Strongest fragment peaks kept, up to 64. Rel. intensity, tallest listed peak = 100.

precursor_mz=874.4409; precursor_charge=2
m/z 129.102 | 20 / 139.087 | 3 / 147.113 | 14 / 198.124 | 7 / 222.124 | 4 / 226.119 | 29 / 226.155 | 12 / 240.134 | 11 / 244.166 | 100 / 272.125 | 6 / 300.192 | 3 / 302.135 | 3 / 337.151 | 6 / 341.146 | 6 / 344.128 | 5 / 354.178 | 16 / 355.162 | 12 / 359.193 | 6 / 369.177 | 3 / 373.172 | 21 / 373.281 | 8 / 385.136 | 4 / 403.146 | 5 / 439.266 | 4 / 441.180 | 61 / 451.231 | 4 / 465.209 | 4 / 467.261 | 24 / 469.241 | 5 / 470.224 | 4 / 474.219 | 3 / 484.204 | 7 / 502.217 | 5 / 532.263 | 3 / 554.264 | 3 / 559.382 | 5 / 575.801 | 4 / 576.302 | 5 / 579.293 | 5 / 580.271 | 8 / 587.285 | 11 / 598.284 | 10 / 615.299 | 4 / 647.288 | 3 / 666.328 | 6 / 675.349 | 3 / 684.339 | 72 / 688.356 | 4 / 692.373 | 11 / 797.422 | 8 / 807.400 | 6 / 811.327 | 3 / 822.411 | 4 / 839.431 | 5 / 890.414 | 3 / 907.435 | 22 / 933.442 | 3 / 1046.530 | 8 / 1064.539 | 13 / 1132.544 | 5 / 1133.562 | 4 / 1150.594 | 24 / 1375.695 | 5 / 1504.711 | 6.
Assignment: EKDPQPQQLPPMDPK 0.99
Formula: C76H122N20O25S | Calculated mass: 1746.8611 Da | Precursor error: +3.5 ppm | Matched intensity: 80% | Cleavages seen: 9 of 14 | Taxon: Homo sapiens | Precursor neutral mass: 1746.867 Da
Ions assigned:
147.113	y1
244.166	y2
359.193	y3
587.285	y5
684.339	y6
797.422	y7
1150.594	y10
575.801	y10^2
1375.695	y12
688.356	y12^2
373.172	b3
470.224	b4
598.284	b5
1064.539	b9
1504.711	b13
129.102	y1-H2O
226.155	y2-H2O
666.328	y6-H2O
1133.562	y10-NH3
240.134	b2-H2O
355.162	b3-H2O
580.271	b5-H2O
933.442	b8-H2O
1046.530	b9-H2O
198.124	int(PQ-CO)
226.119	int(PQ)
341.146	int(DPQ)
344.128	int(PMD)
354.178	int(QPQ)
441.180	int(PPMD)
451.231	int(PQPQ)
467.261	int(PQQL)
469.241	int(KDPQ)
579.293	int(PQPQQ)
692.373	int(PQPQQL)
576.302	y10^2 13C

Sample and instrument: Sample: Homo sapiens. Experimental condition: clinical group: histologically normal; time: adult; material: monocytes; extract: basic reversed-phase peptide fractionation; method: basic reversed-phase fractionation, LTQ Orbitrap Elite; fraction: 26. Proteins were subjected to digestion with trypsin. MS2 fragmentation method: HCD.